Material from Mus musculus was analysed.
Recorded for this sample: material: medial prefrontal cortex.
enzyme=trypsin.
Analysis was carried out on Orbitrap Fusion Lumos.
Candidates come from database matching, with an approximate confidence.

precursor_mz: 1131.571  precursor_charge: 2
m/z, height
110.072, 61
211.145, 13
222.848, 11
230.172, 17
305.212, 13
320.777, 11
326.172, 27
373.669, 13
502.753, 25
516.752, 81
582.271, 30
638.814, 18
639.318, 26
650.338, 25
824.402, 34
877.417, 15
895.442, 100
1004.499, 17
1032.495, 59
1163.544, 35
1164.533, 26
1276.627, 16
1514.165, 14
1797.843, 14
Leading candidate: [+304.2071]-TEDSSAHMLPLDSQGASLV (90%)
Molecular formula: C89[13C]7H157N23[15N]2O35S
Monoisotopic mass: 2261.1170 Da
Matched intensity: 62%
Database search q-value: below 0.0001
Protein match: Protein phosphatase 1 regulatory subunit 1A (Ppp1r1a, Q9ERT9)
Protein positions: 153-171
Peaks accounted for: {"110.072": "immonium H", "211.145": "internal-LP", "326.172": "internal-PLD", "638.814": "b9^2", "639.318": "b9^2 M+1", "650.338": "b3", "824.402": "b5", "895.442": "b6", "1004.499": "a7", "1032.495": "b7", "1163.544": "b8", "1276.627": "b9"}